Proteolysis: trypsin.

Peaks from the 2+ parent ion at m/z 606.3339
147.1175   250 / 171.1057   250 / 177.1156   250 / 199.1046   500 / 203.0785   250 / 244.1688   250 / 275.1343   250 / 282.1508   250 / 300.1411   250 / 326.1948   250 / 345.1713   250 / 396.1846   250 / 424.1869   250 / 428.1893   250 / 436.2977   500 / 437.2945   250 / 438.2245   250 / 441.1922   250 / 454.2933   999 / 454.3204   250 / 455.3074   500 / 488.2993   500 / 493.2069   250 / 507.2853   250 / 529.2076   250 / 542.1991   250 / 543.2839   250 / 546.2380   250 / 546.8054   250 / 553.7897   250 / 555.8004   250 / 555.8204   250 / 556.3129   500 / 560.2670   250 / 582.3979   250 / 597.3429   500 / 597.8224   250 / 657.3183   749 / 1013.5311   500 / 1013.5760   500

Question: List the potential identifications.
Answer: TPTNDTKPPLK (prob. 99%)

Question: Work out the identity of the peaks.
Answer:
y1	147.1175
b2	199.1046
b3-H2O	282.1508
int DTK	345.1713
b4-H2O	396.1846
y4-H2O	436.2977
y4-H2O 13C	437.2945
y4	454.2933
y9++	507.2853
b5	529.2076
y10-H2O++	546.8054
y10++	555.8204
y5	582.3979
prec-H2O++	597.3429
prec-NH3++	597.8224
int PTNDTK	657.3183
y9	1013.5760

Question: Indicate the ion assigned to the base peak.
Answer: m/z 454.2933 is due to y4, that is, the last 4 residues (PPLK), charge 1+.

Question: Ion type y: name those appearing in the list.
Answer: y1, y4, y5, y9 and y10.

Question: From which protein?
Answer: Competence protein (BB468_07535, A0AB36S1W2, Helicobacter pylori), residues 174 to 184; number of other genes with the same peptide: 24.

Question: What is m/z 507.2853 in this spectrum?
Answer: The peak at m/z 507.2853 belongs to y9++, i.e. the last 9 residues (TNDTKPPLK), charge 2+.